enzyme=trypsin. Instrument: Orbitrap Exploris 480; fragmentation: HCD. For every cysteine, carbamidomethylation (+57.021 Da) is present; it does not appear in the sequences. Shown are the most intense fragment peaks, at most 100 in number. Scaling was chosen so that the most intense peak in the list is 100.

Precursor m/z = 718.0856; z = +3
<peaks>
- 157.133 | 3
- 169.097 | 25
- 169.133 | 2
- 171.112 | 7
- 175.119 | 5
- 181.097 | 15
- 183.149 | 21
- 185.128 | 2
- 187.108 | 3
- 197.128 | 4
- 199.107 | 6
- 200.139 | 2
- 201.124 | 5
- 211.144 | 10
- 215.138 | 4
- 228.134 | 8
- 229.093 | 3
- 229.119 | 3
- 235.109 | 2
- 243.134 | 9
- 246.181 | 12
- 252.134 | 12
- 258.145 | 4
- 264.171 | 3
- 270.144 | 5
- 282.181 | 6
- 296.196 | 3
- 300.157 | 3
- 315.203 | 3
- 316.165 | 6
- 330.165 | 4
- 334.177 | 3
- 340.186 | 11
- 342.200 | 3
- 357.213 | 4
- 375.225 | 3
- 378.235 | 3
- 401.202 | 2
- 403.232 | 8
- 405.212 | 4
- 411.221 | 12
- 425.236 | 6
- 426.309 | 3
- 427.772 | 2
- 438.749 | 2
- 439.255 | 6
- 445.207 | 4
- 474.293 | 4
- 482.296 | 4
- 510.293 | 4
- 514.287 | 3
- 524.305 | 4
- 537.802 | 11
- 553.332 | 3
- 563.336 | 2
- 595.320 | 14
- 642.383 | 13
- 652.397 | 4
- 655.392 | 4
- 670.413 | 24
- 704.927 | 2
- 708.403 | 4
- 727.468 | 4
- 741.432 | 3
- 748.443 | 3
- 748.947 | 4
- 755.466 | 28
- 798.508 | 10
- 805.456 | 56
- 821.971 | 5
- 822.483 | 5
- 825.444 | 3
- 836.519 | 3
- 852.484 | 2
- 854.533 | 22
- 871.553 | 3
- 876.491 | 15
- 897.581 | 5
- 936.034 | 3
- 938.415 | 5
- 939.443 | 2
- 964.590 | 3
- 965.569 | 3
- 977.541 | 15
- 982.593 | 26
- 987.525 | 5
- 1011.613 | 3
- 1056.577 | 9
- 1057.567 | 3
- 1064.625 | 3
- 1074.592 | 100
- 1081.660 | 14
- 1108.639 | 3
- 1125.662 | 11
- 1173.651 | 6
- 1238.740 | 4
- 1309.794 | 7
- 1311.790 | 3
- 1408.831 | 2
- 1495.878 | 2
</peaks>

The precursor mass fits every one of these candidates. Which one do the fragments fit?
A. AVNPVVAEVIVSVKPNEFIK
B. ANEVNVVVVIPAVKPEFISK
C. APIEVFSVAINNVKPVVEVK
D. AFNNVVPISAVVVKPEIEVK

C, i.e. APIEVFSVAINNVKPVVEVK. Matches (b and y ions) = 1 for A, 1 for B, 22 for C and 2 for D.

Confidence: almost certain
Peak assignments:
| m/z | ion |
|---|---|
| 169.097 | b2 |
| 246.181 | y2 |
| 258.145 | internal SVA |
| 264.171 | b3-H2O |
| 282.181 | b3 |
| 296.196 | internal PVV |
| 316.165 | internal VFS-H2O |
| 334.177 | internal VFS |
| 340.186 | internal PIE |
| 342.200 | internal IEV |
| 357.213 | y3-H2O |
| 375.225 | y3 |
| 405.212 | internal FSVA |
| 411.221 | b4 |
| 425.236 | internal PVVE |
| 439.255 | internal PIEV |
| 474.293 | y4 |
| 482.296 | a5 |
| 510.293 | b5 |
| 524.305 | internal PVVEV |
| 563.336 | y10^2 |
| 652.397 | y6-H2O |
| 655.392 | y12^2 |
| 670.413 | y6 |
| 704.927 | y13^2 |
| 748.443 | y14^2 |
| 748.947 | y14^2 M+1 |
| 798.508 | y7 |
| 821.971 | y15^2 |
| 825.444 | b8-H2O |
| 897.581 | y8 |
| 936.034 | y17^2 |
| 1011.613 | y9 |
| 1108.639 | y10-NH3 |
| 1125.662 | y10 |
| 1238.740 | y11 |
| 1309.794 | y12 |
| 1408.831 | y13 |
| 1495.878 | y14 |